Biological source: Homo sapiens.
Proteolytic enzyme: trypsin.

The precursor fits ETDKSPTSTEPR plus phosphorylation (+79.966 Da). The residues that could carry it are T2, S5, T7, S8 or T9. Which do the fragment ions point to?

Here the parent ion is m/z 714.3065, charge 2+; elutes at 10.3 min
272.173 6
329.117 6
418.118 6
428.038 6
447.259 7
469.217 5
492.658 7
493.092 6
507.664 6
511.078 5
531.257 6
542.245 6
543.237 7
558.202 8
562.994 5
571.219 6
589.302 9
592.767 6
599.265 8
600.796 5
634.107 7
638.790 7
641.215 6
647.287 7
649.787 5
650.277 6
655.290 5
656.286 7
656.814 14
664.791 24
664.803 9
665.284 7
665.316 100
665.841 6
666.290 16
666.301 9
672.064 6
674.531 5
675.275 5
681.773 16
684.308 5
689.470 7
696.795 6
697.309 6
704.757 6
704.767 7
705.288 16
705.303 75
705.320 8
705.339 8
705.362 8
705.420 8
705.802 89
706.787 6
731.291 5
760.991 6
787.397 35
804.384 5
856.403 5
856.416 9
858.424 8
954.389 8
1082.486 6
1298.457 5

The position is S5, as in ETDKS[+79.9663]PTSTEPR. Fits S5, not T7: b5 at 641.215 and y7 at 787.397. Agreement with y10²⁺ at 599.265, y8 at 954.389 and y9 at 1082.486 is found for S5 but not for T2. The observation of y5 at 589.302, b5 at 641.215 and y7 at 787.397 is consistent with S5 and inconsistent with S8.

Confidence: 0.99
Peak identities: parent-H3PO4²⁺ (665.316), parent-NH3²⁺ (705.802), parent-H2O²⁺ (705.303), y7 (787.397), y5 (589.302), y8-H3PO4 (856.416), y8 (954.389), y10²⁺ (599.265), b5-H3PO4 (543.237), y9 (1082.486), b5 (641.215), y2 (272.173), y11²⁺ (649.787), y11-H3PO4²⁺ (600.796)